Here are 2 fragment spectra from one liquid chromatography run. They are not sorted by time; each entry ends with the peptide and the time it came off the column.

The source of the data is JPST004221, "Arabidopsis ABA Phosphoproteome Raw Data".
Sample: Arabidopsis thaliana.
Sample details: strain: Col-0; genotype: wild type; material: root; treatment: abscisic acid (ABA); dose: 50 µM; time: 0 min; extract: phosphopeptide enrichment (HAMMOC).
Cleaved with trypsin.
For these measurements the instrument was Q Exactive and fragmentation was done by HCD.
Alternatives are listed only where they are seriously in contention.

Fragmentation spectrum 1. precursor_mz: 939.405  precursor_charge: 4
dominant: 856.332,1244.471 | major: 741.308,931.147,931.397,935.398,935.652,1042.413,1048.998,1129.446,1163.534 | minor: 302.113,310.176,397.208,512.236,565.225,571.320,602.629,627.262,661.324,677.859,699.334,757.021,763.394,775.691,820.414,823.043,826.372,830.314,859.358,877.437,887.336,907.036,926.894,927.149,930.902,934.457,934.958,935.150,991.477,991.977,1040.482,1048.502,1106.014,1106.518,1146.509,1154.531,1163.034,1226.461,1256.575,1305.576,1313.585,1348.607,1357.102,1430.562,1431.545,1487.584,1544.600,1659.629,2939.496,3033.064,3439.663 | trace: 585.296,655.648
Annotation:
302.113	int WD
310.176	y2
397.208	y3
512.236	y4
565.225	y9^2
571.320	b5
585.296	b17^3
627.262	y5
661.324	b19^3
677.859	b13^2
699.334	b20^3
741.308	y6
763.394	b15^2
775.691	b23^3
820.414	b16^2
830.314	y14^2
856.332	y7
877.437	b17^2
887.336	y15^2
934.457	b18^2
934.958	b18^2 13C
935.150	precursor-NH3^4
935.398	precursor-NH3^4 13C
935.652	precursor-NH3^4 13C2
991.477	b19^2
991.977	b19^2 13C
1042.413	y8
1048.502	b20^2
1106.014	b21^2
1106.518	b21^2 13C
1129.446	y9
1154.531	b23-NH3^2
1163.034	b23^2
1163.534	b23^2 13C
1226.461	y10-H2O
1244.471	y10
1313.585	b25^2
1357.102	b26^2
1430.562	y11
1487.584	y12
1544.600	y13
1659.629	y14
Peptide call: EANKKPPLAQGGYGNNNNNNN[Deamidated]GGWDSWDNDDSYK
Match probability: 0.98
Eluted at 67.7 min

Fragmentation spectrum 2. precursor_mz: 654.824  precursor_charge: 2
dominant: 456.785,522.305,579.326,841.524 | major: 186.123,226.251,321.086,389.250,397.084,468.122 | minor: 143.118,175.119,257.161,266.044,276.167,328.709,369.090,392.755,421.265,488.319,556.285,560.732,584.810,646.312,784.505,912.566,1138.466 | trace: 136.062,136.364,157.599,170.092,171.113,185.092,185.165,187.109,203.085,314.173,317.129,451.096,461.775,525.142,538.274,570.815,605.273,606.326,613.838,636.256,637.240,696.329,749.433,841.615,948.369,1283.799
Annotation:
143.118	int AV-CO
171.113	int AV
175.119	y1
186.123	int GK
203.085	int MA
257.161	int AGK
266.044	b2
276.167	y2
317.129	int NMA
328.709	y6^2
369.090	a3
389.250	y3
392.755	y7^2
397.084	b3
421.265	y8^2
451.096	b4-NH3
456.785	y9^2
468.122	b4
488.319	y4
522.305	y10^2
525.142	b5
570.815	y11-NH3^2
579.326	y11^2
646.312	precursor-NH3^2
784.505	y7
841.524	y8
912.566	y9
Peptide call: C[Trioxidation]NMAGKPAVLTR
Match probability: 0.90
Eluted at 40.6 min